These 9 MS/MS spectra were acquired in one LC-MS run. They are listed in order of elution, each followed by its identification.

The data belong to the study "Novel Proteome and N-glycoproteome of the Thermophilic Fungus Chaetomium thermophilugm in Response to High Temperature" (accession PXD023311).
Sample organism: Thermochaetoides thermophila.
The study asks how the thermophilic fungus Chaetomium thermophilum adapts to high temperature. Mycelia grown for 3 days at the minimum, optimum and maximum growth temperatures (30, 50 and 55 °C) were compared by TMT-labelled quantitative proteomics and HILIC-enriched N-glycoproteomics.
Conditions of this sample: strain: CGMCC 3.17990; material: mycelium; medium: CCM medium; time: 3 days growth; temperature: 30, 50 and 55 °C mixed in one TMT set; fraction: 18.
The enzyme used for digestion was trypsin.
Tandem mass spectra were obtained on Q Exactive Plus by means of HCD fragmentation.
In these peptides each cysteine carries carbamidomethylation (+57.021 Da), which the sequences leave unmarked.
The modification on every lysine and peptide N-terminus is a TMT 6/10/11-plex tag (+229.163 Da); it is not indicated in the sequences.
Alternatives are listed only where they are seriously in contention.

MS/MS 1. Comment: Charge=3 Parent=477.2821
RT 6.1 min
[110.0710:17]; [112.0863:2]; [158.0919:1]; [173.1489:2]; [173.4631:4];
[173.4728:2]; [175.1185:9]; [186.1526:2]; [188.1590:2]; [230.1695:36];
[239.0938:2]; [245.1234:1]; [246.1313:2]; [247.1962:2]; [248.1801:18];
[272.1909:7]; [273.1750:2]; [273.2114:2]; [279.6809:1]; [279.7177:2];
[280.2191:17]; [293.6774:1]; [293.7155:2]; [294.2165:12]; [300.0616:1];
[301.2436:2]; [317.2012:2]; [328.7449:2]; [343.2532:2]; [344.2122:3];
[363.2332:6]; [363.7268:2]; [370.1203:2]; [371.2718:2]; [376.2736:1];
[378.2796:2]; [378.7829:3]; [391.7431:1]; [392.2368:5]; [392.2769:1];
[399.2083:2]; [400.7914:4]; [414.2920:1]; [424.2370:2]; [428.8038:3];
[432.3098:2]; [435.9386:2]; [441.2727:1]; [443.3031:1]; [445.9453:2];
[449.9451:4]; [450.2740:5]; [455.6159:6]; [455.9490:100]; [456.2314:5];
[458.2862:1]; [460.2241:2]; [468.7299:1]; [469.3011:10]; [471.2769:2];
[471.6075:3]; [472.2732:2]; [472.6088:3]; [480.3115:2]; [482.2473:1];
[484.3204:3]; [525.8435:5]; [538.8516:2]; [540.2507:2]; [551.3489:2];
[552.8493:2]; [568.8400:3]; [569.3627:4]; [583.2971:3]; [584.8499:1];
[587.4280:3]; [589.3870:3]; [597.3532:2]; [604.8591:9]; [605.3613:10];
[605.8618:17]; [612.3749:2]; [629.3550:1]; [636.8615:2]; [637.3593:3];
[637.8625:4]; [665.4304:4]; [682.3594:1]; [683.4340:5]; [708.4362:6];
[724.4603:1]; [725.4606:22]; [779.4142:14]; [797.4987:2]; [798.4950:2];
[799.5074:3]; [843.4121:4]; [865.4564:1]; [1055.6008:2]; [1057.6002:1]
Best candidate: KPVTM[+15.9949]HSR (good)
Theoretical neutral mass: 1428.8277 Da
Precursor mass error: -2.3 ppm
Matched intensity: 42%
Stretches of unproven order: P2-V3, T4-M5
What each peak is:
110.0710 → imm H
112.0863 → imm R-NH3
158.0919 → y1-NH3
175.1185 → y1
230.1695 → whole tag
245.1234 → y2-NH3
294.2165 → b1++
392.2769 → b3++
399.2083 → y3
455.9490 → parent-CH4SO+++
471.2769 → parent-H2O+++
471.6075 → parent-NH3+++
482.2473 → y4-CH4SO
583.2971 → y5-CH4SO
584.8499 → b6++
587.4280 → b1
682.3594 → y6-CH4SO
779.4142 → y7-CH4SO
843.4121 → y7

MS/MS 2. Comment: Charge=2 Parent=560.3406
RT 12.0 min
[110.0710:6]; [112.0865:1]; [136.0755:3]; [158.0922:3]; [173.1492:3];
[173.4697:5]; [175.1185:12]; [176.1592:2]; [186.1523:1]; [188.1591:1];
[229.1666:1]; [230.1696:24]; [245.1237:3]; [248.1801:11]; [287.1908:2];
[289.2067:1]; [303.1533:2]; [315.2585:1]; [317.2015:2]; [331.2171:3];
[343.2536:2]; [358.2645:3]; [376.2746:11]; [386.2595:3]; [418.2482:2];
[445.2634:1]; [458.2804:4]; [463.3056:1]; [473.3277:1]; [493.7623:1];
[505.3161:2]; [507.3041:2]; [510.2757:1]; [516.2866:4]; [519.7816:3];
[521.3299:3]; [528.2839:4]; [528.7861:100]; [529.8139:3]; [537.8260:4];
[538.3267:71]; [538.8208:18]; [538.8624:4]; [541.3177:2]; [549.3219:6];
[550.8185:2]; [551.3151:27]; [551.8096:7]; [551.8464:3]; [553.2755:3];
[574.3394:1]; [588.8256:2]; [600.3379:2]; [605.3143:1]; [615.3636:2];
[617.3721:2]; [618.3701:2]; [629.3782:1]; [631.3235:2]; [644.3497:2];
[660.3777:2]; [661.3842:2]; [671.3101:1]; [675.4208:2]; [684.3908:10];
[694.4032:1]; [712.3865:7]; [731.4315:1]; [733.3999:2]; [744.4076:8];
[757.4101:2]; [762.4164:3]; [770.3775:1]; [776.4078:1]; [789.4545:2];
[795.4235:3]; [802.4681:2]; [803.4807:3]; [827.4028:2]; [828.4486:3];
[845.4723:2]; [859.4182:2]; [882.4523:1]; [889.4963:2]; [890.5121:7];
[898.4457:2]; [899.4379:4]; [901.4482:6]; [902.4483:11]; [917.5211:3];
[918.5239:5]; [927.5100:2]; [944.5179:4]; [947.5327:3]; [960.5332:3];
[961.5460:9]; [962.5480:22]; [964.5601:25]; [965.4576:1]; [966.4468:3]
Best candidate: SGAGLEK (good)
Theoretical neutral mass: 1118.6701 Da
Precursor mass error: -3.1 ppm
Matched intensity: 10%
Stretches of unproven order: G2-A3, G4-L5
What each peak is:
230.1696 → whole tag
289.2067 → a1
317.2015 → b1
358.2645 → y1-H2O
376.2746 → y1
445.2634 → b3
505.3161 → y2
615.3636 → b5
675.4208 → y4
744.4076 → b6
803.4807 → y6

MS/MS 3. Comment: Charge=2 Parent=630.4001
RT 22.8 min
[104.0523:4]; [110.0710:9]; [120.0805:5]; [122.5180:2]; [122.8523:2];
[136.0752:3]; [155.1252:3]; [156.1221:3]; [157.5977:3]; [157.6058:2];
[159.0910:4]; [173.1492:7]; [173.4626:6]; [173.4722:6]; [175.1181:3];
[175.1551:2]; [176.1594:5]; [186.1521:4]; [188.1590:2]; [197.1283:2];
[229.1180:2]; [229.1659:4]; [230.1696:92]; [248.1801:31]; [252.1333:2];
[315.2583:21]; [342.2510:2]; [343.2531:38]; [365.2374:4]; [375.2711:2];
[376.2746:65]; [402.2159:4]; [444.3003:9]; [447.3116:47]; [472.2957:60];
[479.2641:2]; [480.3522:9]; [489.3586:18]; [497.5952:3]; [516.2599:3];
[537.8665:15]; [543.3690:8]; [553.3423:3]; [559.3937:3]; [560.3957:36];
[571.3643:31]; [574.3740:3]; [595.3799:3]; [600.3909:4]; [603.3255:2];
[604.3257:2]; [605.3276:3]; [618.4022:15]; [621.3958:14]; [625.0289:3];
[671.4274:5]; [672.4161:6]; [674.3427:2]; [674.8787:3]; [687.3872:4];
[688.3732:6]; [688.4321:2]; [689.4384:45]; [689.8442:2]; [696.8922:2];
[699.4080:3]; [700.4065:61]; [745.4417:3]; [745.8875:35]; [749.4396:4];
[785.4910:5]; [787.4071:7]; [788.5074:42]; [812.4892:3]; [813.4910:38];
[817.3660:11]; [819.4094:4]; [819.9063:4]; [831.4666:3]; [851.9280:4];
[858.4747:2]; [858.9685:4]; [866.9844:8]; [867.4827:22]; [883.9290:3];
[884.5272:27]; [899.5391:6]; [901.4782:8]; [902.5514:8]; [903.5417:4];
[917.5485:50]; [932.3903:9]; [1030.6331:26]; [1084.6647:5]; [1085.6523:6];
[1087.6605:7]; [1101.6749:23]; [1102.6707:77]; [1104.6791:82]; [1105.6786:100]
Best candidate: LEVEIAK (good) or IEVEIAK (speculative)
These differ only by I and L, which have the same mass.
Theoretical neutral mass: 1258.7902 Da
Precursor mass error: -3.6 ppm
Matched intensity: 50%
Stretches of unproven order: none
What each peak is (best match):
229.1180 → int EV
230.1696 → whole tag
315.2583 → a1
343.2531 → b1
376.2746 → y1
444.3003 → a2
447.3116 → y2
472.2957 → b2
543.3690 → a3
560.3957 → y3
571.3643 → b3
621.3958 → parent-H2O++
671.4274 → y4-H2O
672.4161 → y4-NH3
689.4384 → y4
700.4065 → b4
785.4910 → a5
788.5074 → y5
813.4910 → b5
884.5272 → b6
899.5391 → y6-H2O
917.5485 → y6

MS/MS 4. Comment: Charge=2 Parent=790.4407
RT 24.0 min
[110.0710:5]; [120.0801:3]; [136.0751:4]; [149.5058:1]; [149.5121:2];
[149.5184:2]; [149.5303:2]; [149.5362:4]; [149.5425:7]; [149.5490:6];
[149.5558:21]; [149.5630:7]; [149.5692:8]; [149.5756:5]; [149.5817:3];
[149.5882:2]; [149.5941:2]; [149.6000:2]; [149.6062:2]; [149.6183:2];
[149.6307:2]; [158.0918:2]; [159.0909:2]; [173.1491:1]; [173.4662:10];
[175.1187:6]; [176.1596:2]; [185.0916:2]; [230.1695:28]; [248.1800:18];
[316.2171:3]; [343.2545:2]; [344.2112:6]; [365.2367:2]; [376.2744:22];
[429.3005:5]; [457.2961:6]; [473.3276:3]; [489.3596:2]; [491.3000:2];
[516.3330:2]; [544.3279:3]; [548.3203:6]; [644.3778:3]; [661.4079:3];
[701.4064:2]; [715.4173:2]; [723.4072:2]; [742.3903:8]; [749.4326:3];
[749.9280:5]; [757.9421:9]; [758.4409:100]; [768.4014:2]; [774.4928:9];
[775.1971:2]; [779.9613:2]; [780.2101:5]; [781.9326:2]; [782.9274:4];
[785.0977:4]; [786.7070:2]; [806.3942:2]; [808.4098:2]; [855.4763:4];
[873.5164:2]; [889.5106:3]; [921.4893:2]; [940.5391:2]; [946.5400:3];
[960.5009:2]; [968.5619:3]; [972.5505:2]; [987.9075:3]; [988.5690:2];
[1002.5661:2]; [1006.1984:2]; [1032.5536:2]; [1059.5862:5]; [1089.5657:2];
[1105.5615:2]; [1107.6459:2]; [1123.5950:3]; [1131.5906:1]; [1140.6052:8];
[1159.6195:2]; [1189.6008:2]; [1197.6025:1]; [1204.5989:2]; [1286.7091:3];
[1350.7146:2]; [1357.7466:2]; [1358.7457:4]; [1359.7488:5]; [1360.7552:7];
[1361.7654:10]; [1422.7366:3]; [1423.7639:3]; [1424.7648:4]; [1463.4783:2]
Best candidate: NISM[+15.9949]DLLGDK (firm)
Theoretical neutral mass: 1578.8693 Da
Precursor mass error: -1.5 ppm
Matched intensity: 49%
Stretches of unproven order: none
What each peak is:
230.1695 → whole tag
316.2171 → a1
344.2112 → b1
376.2744 → y1
429.3005 → a2
457.2961 → b2
491.3000 → y2
516.3330 → a3
544.3279 → b3
548.3203 → y3
644.3778 → y4-NH3
661.4079 → y4
742.3903 → b5-CH4SO
758.4409 → parent-CH4SO++
774.4928 → y5
781.9326 → parent-NH3++
806.3942 → b5
855.4763 → b6-CH4SO
889.5106 → y6
968.5619 → b7-CH4SO
972.5505 → y7-CH4SO
1032.5536 → b7
1059.5862 → y8-CH4SO
1089.5657 → b8
1105.5615 → y8-H2O
1123.5950 → y8
1140.6052 → b9-CH4SO
1204.5989 → b9

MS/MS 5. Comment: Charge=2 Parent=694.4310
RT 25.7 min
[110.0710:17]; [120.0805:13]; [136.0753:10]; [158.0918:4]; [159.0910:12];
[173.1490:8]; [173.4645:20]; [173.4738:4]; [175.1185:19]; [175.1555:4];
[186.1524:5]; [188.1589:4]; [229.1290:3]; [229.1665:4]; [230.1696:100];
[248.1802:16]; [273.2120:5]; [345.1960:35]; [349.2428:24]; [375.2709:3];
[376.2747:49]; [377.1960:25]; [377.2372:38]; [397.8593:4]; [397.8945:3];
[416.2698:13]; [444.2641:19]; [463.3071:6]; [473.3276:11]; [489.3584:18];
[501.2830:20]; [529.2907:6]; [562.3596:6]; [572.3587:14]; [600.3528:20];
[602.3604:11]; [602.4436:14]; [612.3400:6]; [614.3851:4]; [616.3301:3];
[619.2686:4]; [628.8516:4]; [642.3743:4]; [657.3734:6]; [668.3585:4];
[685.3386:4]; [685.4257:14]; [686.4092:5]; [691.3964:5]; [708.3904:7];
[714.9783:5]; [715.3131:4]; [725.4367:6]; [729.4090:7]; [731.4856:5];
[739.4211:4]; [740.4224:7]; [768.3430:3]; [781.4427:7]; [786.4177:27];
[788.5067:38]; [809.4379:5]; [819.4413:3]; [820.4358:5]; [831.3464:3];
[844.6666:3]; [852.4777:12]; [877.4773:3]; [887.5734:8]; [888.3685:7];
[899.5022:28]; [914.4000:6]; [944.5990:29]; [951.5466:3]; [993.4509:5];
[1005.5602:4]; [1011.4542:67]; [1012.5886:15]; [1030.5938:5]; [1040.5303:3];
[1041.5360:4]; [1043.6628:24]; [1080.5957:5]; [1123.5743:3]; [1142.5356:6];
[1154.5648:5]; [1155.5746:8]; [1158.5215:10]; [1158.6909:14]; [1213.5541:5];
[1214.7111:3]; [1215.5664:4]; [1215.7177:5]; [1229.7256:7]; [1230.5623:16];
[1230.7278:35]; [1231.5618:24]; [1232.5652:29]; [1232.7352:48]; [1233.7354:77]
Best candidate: DVGVGELLK (firm)
Theoretical neutral mass: 1386.8488 Da
Precursor mass error: -1.0 ppm
Matched intensity: 38%
Stretches of unproven order: none
What each peak is:
230.1696 → whole tag
345.1960 → b1
376.2747 → y1
416.2698 → a2
444.2641 → b2
489.3584 → y2
501.2830 → b3
572.3587 → a4
600.3528 → b4
602.4436 → y3
657.3734 → b5
685.4257 → parent-H2O++
731.4856 → y4
786.4177 → b6
788.5067 → y5
887.5734 → y6
899.5022 → b7
944.5990 → y7
1012.5886 → b8
1043.6628 → y8
Likely co-fragmented peptide: GQGGISFYDWHTGGLVR (3+, m/z 693.69): y1 175.1185, b4 529.2907, y6 602.3604, b5 642.3743, b6 729.4090, y7 739.4211, y9 1040.5303, b9 1154.5648

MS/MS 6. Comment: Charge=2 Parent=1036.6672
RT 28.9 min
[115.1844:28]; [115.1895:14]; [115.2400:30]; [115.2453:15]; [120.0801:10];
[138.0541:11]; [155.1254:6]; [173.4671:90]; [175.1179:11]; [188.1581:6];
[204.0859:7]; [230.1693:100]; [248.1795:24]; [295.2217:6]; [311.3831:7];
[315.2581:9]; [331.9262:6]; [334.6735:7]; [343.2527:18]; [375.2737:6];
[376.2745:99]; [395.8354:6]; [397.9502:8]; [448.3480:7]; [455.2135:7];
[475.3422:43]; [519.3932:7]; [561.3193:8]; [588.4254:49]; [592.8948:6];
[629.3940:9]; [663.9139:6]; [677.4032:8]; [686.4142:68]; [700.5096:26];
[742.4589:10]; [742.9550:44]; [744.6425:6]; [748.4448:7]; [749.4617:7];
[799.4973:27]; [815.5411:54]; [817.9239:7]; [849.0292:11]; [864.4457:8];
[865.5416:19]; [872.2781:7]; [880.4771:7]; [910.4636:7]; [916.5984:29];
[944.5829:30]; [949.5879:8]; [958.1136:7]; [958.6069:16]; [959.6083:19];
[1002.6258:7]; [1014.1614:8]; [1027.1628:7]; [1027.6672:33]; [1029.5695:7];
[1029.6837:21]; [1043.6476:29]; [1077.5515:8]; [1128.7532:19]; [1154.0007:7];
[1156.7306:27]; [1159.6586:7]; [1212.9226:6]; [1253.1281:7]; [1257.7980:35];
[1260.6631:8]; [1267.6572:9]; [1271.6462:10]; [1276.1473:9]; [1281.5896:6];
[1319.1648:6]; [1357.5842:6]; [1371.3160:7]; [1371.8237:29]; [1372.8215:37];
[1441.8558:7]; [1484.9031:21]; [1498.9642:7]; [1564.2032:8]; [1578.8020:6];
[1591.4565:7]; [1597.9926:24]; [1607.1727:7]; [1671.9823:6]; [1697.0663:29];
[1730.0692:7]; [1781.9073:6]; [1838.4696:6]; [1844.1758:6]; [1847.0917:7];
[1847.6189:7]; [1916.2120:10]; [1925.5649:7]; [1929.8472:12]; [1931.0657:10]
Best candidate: IKDEVITNILVK (firm)
Theoretical neutral mass: 2071.3225 Da
Precursor mass error: -1.3 ppm
Matched intensity: 56%
Stretches of unproven order: none
What each peak is:
230.1693 → whole tag
315.2581 → a1
343.2527 → b1
376.2745 → y1
475.3422 → y2
588.4254 → y3
629.3940 → b7++
677.4032 → b8-H2O++
686.4142 → b8++
700.5096 → b2
742.9550 → b9++
799.4973 → b10++
815.5411 → b3
849.0292 → b11++
865.5416 → y11++
916.5984 → y6
944.5829 → b4
1027.6672 → parent-H2O++
1029.6837 → y7
1043.6476 → b5
1128.7532 → y8
1156.7306 → b6
1371.8237 → b8
1372.8215 → y10
1484.9031 → b9
1597.9926 → b10
1697.0663 → b11
1730.0692 → y11

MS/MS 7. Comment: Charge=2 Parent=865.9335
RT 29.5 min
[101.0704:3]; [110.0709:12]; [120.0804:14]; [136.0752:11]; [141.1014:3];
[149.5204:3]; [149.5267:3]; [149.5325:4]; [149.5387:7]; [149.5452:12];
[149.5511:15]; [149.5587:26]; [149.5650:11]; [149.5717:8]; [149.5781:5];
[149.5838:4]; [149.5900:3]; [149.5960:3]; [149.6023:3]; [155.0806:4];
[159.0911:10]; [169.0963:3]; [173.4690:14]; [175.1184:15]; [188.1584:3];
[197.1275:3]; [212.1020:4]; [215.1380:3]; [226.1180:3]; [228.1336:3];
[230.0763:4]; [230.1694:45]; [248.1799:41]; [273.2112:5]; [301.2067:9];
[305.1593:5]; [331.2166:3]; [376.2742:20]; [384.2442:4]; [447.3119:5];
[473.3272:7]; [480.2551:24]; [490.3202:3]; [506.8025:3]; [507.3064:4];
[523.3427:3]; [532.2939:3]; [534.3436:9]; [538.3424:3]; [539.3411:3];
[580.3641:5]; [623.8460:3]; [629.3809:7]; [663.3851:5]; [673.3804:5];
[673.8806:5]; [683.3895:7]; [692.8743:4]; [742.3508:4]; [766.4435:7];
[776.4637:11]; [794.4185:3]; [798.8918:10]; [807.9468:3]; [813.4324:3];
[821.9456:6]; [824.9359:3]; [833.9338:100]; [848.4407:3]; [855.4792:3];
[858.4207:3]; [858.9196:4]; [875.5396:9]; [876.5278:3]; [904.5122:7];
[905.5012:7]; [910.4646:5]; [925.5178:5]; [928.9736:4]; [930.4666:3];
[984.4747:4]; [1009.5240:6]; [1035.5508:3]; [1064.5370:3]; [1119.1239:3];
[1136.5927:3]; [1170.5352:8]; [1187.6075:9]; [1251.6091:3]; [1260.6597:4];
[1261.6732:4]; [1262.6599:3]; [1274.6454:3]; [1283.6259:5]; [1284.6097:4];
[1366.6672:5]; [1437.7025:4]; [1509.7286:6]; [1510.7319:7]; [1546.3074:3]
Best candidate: AM[+15.9949]LGELEFDSAFR (good)
Theoretical neutral mass: 1729.8548 Da
Precursor mass error: -1.4 ppm
Matched intensity: 37%
Stretches of unproven order: G4-E5, L6-E7, S10-F12
What each peak is:
120.0804 → imm F
175.1184 → y1
230.1694 → whole tag
273.2112 → a1
301.2067 → b1
305.1593 → y2-NH3
384.2442 → b2-CH4SO
480.2551 → y4
683.3895 → b5-CH4SO
742.3508 → y6
833.9338 → parent-CH4SO++
925.5178 → b7-CH4SO
984.4747 → y8
1136.5927 → b8
1170.5352 → y10
1187.6075 → b9-CH4SO
1251.6091 → b9
1274.6454 → b10-CH4SO
1283.6259 → y11
1366.6672 → y12-CH4SO

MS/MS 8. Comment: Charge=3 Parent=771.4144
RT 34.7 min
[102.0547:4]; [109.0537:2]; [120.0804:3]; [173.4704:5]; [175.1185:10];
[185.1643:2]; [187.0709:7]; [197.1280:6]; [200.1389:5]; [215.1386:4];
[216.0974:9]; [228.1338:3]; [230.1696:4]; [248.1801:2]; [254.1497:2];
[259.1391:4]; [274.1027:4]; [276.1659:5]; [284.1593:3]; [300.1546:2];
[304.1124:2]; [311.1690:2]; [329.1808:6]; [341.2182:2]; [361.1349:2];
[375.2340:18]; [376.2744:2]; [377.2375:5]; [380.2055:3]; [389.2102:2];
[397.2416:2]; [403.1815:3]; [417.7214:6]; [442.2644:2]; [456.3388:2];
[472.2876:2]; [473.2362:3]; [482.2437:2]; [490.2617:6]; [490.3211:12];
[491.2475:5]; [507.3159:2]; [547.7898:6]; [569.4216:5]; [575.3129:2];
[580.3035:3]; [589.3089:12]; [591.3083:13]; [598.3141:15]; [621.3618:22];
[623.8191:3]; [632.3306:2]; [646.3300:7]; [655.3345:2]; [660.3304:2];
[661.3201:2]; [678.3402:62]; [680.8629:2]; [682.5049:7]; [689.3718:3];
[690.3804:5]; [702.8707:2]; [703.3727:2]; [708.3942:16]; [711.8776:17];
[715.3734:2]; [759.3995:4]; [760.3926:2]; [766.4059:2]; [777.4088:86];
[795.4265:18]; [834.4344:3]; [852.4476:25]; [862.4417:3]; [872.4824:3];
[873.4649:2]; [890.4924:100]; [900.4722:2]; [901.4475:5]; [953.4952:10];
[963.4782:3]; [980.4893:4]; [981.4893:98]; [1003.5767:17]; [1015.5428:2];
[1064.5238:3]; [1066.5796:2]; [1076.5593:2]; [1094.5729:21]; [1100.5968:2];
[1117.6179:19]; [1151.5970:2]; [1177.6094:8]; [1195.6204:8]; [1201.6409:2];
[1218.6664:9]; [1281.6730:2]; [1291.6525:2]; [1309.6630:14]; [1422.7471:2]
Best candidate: FLMSSGELTNILVSTDVTR (firm)
Theoretical neutral mass: 2311.2296 Da
Precursor mass error: -3.6 ppm
Matched intensity: 82%
Stretches of unproven order: none
What each peak is:
102.0547 → imm E
120.0804 → imm F
175.1185 → y1
187.0709 → int GE
197.1280 → int LT-H2O
200.1389 → int NI-CO
215.1386 → int LT
216.0974 → int TN
228.1338 → int NI
230.1696 → whole tag
259.1391 → y2-NH3
274.1027 → int SGE
276.1659 → y2
300.1546 → int GEL
304.1124 → int STD
311.1690 → int LTN-H2O
329.1808 → int LTN
341.2182 → int NIL
361.1349 → int SSGE
375.2340 → y3
377.2375 → b1
380.2055 → y7-H2O++
389.2102 → y7++
403.1815 → int VSTD
442.2644 → int LTNI
473.2362 → y4-NH3
490.2617 → y4
490.3211 → b2
591.3083 → y5
621.3618 → b3
660.3304 → y6-H2O
661.3201 → y6-NH3
678.3402 → y6
690.3804 → b4-H2O
708.3942 → b4
777.4088 → y7
795.4265 → b5
834.4344 → b6-H2O
852.4476 → b6
872.4824 → y8-H2O
873.4649 → y8-NH3
890.4924 → y8
953.4952 → a7
963.4782 → b7-H2O
981.4893 → b7
1003.5767 → y9
1066.5796 → a8
1076.5593 → b8-H2O
1094.5729 → b8
1100.5968 → y10-NH3
1117.6179 → y10
1177.6094 → b9-H2O
1195.6204 → b9
1201.6409 → y11-NH3
1218.6664 → y11
1281.6730 → a10
1291.6525 → b10-H2O
1309.6630 → b10
1422.7471 → b11

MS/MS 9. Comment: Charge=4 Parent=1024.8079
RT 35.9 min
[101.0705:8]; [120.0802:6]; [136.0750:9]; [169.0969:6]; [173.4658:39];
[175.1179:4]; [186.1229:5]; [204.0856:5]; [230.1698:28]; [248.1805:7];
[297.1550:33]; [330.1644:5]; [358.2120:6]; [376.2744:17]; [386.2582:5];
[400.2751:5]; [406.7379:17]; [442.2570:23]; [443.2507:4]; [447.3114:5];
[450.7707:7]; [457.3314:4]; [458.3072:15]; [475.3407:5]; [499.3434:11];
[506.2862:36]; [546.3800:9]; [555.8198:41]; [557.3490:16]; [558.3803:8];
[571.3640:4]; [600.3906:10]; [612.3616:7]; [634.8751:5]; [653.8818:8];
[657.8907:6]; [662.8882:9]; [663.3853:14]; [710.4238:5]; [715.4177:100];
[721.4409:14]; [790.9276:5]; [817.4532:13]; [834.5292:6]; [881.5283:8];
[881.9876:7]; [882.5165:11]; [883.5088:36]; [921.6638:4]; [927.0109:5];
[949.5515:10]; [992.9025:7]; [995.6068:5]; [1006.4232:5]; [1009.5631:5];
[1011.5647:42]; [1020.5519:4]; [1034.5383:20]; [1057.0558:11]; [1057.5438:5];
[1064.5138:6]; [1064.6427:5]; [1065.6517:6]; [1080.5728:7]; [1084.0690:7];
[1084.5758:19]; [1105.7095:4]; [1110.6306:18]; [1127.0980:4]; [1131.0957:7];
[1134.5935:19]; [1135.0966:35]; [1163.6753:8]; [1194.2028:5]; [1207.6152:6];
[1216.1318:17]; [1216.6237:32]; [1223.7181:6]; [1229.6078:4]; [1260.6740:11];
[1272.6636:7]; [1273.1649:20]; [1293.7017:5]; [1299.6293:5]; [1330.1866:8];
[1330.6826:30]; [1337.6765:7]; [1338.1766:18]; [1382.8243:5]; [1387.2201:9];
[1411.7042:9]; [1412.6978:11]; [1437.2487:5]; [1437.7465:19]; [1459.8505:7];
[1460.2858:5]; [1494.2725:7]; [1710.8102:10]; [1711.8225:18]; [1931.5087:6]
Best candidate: AVVTDPAQVLTLDLYTVKPSDLSFSCPFDLVAR (firm)
Theoretical neutral mass: 4095.2008 Da
Precursor mass error: +0.4 ppm
Matched intensity: 49%
Stretches of unproven order: A1-V2, P6-A7, T11-L12, P19-D21, L22-F24, S25-C26, P27-D29, L30-A32
What each peak is:
101.0705 → imm Q
120.0802 → imm F
136.0750 → imm Y
175.1179 → y1
230.1698 → whole tag
297.1550 → int PAQ
330.1644 → int TLD
400.2751 → b2
443.2507 → int LTLD
458.3072 → y4
499.3434 → b3
558.3803 → int TVK
600.3906 → b4
715.4177 → b5
721.4409 → int YTVK
817.4532 → y7
883.5088 → b7
1011.5647 → b8
1020.5519 → parent-NH3++++
1034.5383 → y16++
1064.5138 → y9
1084.0690 → y17++
1110.6306 → b9
1134.5935 → y18++
1135.0966 → y18++ 13C
1207.6152 → y19-NH3++
1216.1318 → y19++
1216.6237 → y19++ 13C
1223.7181 → b10
1272.6636 → y20++
1330.1866 → y21++
1411.7042 → y12
1412.6978 → y12 13C
1437.2487 → y23++
1710.8102 → y15
1711.8225 → y15 13C